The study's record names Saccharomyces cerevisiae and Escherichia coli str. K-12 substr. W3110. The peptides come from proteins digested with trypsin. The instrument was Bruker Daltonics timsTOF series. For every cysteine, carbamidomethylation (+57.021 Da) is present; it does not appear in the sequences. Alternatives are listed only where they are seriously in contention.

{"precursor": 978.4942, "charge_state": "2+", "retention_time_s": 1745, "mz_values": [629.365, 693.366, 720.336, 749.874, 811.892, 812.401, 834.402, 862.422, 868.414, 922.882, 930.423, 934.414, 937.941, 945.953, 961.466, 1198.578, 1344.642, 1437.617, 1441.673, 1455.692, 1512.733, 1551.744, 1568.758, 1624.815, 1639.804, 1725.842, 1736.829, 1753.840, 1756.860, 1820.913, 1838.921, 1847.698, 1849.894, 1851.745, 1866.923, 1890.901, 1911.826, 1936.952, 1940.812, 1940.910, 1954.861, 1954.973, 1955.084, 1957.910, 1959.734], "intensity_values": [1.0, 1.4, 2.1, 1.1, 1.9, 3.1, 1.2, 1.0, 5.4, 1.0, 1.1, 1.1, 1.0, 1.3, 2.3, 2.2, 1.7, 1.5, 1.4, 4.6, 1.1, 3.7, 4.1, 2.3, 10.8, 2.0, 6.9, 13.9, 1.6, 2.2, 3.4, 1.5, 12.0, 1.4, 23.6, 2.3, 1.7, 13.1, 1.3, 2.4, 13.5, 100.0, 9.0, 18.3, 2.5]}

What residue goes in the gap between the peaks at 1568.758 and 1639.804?
Gap of 71.046 observed, consistent with residue mass 71.037 for alanine (A).

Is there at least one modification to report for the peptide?
Nope.

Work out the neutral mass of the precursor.
A neutral mass of 1954.974 Da follows from (m/z − 1.00728) × 2.

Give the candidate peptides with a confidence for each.
QNLAQQERTEEQLANIA
Estimated confidence: 99%
Runners-up: n/a

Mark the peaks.
629.365: y6+
812.401: b7+
1198.578: b10+ +RTE
1455.692: b12+ +EQ
1568.758: b13+ +L
1639.804: b14+ +A
1753.840: b15+ +N
1866.923: b16+ +I
1512.733: y13-NH3+
1551.744: b13-NH3+
811.892: b14-NH3++
1736.829: b15-NH3+
868.414: b15-H2O++
1849.894: b16-NH3+
1725.842: a15+

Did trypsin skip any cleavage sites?
Count: 1. Location: after R8.

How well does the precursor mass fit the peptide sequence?
Referenced to the computed m/z of 978.4927, the error is +1.5 ppm.